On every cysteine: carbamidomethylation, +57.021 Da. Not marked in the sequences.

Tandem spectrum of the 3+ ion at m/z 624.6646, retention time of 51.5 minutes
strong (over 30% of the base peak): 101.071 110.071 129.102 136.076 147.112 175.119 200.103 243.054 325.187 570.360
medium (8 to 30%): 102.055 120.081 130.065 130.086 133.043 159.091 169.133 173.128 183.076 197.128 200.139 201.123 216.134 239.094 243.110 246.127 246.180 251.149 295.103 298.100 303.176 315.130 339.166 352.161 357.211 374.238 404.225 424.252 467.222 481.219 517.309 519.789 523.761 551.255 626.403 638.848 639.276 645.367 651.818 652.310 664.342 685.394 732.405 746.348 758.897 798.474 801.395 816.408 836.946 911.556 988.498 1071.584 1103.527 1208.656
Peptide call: AQDVHIHCILDPVQVK
Confidence: confident, 99%
Other possibilities: none found
PTMs: only the fixed ones | Molecular formula: C82H134N24O24S | Theoretical neutral mass: 1870.9724 Da | Taxon: Homo sapiens | Observed mass: 1870.972 Da | Residues the ladder does not order: A1-Q2, V4-H5, P12-V13
Fragment assignments: 101.071 immonium Q | 110.071 immonium H | 129.102 y1-H2O | 130.086 y1-NH3 | 133.043 immonium C(cam) | 147.112 y1 | 183.076 b2-NH3 | 200.103 b2 | 246.180 y2 | 298.100 b3-NH3 | 315.130 b3 | 325.187 internal PVQ | 352.161 internal DVH | 357.211 y3-NH3 | 374.238 y3 | 424.252 internal PVQV | 481.219 b8++ | 551.255 b5 | 570.360 y5 | 651.818 b11++ | 664.342 b6 | 685.394 y6 | 798.474 y7 | 801.395 b7 | 836.946 y14++ | 911.556 y8 | 1071.584 y9 | 1208.656 y10

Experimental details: The specimen is from Homo sapiens. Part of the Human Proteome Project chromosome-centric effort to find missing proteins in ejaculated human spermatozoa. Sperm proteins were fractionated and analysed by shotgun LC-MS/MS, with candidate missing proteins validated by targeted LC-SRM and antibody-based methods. Sample details: material: ejaculated spermatozoa. Digestion of the proteins employed trypsin. The experiment used HCD for fragmentation.